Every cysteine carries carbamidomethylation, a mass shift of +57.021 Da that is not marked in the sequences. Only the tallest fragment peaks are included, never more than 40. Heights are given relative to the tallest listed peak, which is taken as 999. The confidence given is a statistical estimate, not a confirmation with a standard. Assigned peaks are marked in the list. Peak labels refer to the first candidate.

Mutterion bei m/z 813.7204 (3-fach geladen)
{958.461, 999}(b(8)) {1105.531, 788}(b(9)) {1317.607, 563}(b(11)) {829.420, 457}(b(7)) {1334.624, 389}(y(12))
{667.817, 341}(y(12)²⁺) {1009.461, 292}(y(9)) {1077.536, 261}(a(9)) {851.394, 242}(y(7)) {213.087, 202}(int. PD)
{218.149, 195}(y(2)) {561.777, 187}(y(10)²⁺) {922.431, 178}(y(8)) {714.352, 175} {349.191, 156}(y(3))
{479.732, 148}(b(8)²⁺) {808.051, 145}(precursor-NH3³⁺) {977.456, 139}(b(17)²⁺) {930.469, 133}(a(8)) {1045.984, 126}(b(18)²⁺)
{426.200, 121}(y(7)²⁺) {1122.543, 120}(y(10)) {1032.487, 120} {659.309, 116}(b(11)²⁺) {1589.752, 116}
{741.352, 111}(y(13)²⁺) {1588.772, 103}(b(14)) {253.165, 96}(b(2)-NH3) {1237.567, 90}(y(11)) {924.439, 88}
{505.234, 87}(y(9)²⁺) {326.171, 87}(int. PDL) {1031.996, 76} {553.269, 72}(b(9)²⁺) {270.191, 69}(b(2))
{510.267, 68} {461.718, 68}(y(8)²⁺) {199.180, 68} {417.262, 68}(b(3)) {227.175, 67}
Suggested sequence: LRFPAEDEFPDLSAHNNHMAK
Confidence: near certain, 99%
Intensity explained: 90%
Cleavages seen: 13 of 20
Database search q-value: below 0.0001
Protein's organism: Homo sapiens
Observed mass: 2438.139 Da
Residues the ladder does not order: L1-R2, P4-D7, H15-N17, A20-K21

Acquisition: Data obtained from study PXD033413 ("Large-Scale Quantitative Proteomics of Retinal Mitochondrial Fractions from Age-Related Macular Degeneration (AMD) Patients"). The analysed material came from Homo sapiens. Sample conditions: material: retinal pigment epithelium, organelle-enriched fraction; clinical group: early AMD (Minnesota Grading System stage 2). The proteins underwent trypsin digestion. Note that the instrument was Orbitrap Fusion Lumos.